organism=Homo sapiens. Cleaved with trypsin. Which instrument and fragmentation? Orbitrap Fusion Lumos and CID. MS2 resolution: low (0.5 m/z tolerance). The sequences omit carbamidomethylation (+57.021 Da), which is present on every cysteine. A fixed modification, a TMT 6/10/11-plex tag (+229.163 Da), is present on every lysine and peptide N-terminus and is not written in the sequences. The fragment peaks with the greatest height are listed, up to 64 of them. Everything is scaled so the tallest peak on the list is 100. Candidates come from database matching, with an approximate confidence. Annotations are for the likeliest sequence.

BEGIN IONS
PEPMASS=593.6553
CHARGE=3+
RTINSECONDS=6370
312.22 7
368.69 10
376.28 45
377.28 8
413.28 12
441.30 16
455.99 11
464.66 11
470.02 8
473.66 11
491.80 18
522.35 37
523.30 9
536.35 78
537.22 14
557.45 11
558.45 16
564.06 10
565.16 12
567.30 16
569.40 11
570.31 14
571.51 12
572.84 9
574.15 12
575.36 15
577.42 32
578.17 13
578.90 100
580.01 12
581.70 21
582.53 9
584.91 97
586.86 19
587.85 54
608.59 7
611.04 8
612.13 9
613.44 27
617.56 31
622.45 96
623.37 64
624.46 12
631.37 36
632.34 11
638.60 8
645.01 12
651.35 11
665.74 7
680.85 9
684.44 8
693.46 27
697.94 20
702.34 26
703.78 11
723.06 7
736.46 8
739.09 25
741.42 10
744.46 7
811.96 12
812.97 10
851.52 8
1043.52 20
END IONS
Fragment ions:
376.28 y1 +K
536.35 y2 +C
623.37 y3 +S
312.22 y3^2+
736.46 y4 +L
368.69 y4^2+
851.52 y5 +D
1043.52 b7
522.35 b7^2+
578.90 b8^2+ +L
622.45 b9^2+ +S
693.46 b10-H2O^2+
613.44 b9-H2O^2+ or b3-H2O
631.37 b3 or y9^2+
702.34 b10^2+ or y10-H2O^2+
587.85 precursor-H2O^3+
377.28 y1 M+1
537.22 y2 M+1
624.46 y3 M+1
ID: QCLPSLDLSCK
Estimated confidence: 99%
Calculated mass: 1777.9472 Da
Mass error: -1.8 ppm
Bonds covered: 5 of 10
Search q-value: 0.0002